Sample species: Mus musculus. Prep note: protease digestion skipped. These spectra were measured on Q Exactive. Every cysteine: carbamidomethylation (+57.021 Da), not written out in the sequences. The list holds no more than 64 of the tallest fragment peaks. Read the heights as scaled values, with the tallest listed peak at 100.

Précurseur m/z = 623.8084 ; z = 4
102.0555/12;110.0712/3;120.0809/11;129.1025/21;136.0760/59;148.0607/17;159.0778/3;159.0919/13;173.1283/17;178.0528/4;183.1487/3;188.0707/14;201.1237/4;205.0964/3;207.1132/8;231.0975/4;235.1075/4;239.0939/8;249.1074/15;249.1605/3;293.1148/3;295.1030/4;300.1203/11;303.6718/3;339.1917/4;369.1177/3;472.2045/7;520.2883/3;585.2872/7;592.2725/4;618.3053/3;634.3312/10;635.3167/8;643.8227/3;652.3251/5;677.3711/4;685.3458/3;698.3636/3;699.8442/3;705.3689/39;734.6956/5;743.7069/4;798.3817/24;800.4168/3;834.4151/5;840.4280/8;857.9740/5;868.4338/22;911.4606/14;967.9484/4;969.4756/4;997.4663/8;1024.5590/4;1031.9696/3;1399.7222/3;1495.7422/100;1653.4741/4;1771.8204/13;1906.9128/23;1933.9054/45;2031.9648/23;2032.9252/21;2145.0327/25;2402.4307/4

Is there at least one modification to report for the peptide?
None to report.

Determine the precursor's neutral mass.
M = (m/z − 1.00728) × 4 = 2491.204 Da.

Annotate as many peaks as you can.
* 520.2883 = y_4
* 635.3167 = y_5 +D
* 798.3817 = y_6 +Y
* 911.4606 = y_7 +L
* 1024.5590 = y_8 +L
* 699.8442 = y_12^2
* 1495.7422 = y_13 +P
* 634.3312 = b_5
* 705.3689 = b_6 +A
* 868.4338 = b_7 +Y
* 997.4663 = b_8 +E
* 129.1025 = y_1-H2O
* 677.3711 = a_6
* 969.4756 = a_8
* 207.1132 = int. YA-CO
* 235.1075 = int. YA
* 293.1148 = int. YE
* 300.1203 = int. PSD
* 472.2045 = int. PSDTA
* 585.2872 = int. PSDTAL
* 102.0555 = immonium E
* 136.0760 = immonium Y

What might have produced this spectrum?
SNRLYAYEPSDTALLYDNMKK [99%]

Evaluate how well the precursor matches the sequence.
The error is -0.3 ppm, given a calculated m/z of 623.8086.

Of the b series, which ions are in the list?
b5, b6, b7 and b8.

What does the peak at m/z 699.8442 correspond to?
Ion: y_12^2. m/z: 699.8442. Corresponds to the last 12 residues (SDTALLYDNMKK), charge 2+.